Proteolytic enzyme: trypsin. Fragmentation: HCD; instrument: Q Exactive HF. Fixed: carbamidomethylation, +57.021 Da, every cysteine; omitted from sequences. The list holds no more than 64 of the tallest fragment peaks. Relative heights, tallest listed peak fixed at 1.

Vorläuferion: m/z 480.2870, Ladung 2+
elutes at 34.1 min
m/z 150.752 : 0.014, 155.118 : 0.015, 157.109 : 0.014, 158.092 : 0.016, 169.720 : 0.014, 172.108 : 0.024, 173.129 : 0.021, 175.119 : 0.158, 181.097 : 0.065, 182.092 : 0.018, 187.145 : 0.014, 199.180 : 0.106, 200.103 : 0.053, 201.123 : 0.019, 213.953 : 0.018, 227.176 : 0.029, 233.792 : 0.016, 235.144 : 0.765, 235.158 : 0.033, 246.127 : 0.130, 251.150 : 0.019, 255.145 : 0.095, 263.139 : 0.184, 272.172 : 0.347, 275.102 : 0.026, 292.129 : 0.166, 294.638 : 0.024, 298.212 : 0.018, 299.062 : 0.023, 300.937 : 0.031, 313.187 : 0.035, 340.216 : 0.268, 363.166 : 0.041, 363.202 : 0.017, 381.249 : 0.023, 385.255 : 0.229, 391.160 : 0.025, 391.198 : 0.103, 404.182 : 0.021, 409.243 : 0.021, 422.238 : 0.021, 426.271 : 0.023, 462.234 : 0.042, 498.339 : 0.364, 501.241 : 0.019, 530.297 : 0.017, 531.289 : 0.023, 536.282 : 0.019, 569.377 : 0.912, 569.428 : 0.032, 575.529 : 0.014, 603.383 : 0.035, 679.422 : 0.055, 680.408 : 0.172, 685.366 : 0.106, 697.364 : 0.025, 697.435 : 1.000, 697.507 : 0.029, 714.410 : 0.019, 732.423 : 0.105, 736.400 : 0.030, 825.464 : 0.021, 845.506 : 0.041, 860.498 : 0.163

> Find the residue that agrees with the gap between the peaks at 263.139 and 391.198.
The interval measures 128.059 and matches glutamine (Q), residue mass 128.059.

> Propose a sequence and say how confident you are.
VYQALLPR
Match probability: 99%

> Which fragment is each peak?
157.109 = y1-H2O; 158.092 = y1-NH3; 172.108 = internal QA-CO; 175.119 = y1; 199.180 = internal LL-CO; 200.103 = internal QA; 227.176 = internal LL; 235.144 = a2; 255.145 = y2-NH3; 263.139 = b2; 272.172 = y2; 292.129 = internal YQ; 298.212 = internal ALL; 313.187 = internal QAL; 363.166 = internal YQA; 363.202 = a3; 385.255 = y3; 391.198 = b3; 422.238 = y7-NH3++; 426.271 = internal QALL; 462.234 = b4; 498.339 = y4; 569.377 = y5; 680.408 = y6-NH3; 697.435 = y6; 860.498 = y7

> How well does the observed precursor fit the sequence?
Expected m/z 480.2873; deviation -0.6 ppm.